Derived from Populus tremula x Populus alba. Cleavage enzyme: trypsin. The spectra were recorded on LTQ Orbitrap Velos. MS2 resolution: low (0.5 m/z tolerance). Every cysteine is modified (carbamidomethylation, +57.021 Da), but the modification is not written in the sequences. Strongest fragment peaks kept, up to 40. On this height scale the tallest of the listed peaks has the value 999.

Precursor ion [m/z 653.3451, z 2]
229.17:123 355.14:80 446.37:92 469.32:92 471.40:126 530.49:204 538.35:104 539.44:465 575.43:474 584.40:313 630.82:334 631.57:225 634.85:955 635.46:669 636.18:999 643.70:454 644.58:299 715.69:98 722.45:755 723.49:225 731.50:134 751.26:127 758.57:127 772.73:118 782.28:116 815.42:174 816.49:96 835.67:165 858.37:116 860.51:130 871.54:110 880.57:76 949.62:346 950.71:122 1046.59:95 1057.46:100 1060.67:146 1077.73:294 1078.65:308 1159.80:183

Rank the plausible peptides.
VEQNLFEWLK
Match probability: 99%

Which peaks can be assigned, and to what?
* 229.17 = b2
* 446.37 = y3
* 471.40 = b4
* 530.49 = y8-18^2+
* 539.44 = y8^2+
* 575.43 = y4
* 584.40 = b5
* 722.45 = y5
* 723.49 = y5 iso1
* 731.50 = b6
* 835.67 = y6
* 860.51 = b7
* 949.62 = y7
* 950.71 = y7 iso1
* 1046.59 = b8
* 1060.67 = y8-17
* 1077.73 = y8
* 1159.80 = b9

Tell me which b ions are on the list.
b2, b4, b5, b6, b7, b8 and b9.

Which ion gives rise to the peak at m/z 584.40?
The peak at m/z 584.40 is b5: the first 5 residues (VEQNL), charge 1+.

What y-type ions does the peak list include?
y3, y4, y5, y6, y7 and y8.

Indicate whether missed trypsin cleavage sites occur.
None were missed.